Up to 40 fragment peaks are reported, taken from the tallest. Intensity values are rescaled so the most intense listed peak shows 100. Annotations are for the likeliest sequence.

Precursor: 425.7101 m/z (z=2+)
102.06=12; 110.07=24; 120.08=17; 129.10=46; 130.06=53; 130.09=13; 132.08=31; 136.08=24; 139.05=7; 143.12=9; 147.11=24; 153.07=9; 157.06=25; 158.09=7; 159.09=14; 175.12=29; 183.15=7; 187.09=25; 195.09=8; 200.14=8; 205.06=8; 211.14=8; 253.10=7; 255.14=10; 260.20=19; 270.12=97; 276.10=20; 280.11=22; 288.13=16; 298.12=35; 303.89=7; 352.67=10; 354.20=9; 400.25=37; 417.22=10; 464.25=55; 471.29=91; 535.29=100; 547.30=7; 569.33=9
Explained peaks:
- 147.11: y1
- 260.20: y2
- 464.25: y4
- 535.29: y5
- 129.10: y1-H2O
- 130.09: y1-NH3
- 400.25: y4-CH4SO
- 471.29: y5-CH4SO
- 352.67: y6-NH3²⁺
- 298.12: b2-H2O
- 102.06: a1
- 288.13: a2
- 276.10: internal AGM(ox)
- 159.09: imm(W)
Best candidate: EWAGM(ox)LK
Confidence: 98%
Could also be: none
Chemical formula: C38H59N9O11S; Precursor error: +0.2 ppm; Share of listed intensity explained: 51%; Bond coverage: 4 of 6; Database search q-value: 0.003; From protein: Kelch-like protein 41 (KLHL41, O60662); Residues: 577-583; Taxon: Homo sapiens

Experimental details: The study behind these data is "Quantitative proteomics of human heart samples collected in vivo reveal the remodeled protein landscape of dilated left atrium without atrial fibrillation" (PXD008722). Taxon: Homo sapiens. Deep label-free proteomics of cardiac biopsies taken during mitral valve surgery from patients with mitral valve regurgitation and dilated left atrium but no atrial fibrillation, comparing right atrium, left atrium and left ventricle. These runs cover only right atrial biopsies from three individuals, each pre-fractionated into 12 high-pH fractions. The protein sample was treated with trypsin for digestion. Tandem mass spectra were obtained on Q Exactive by means of HCD fragmentation.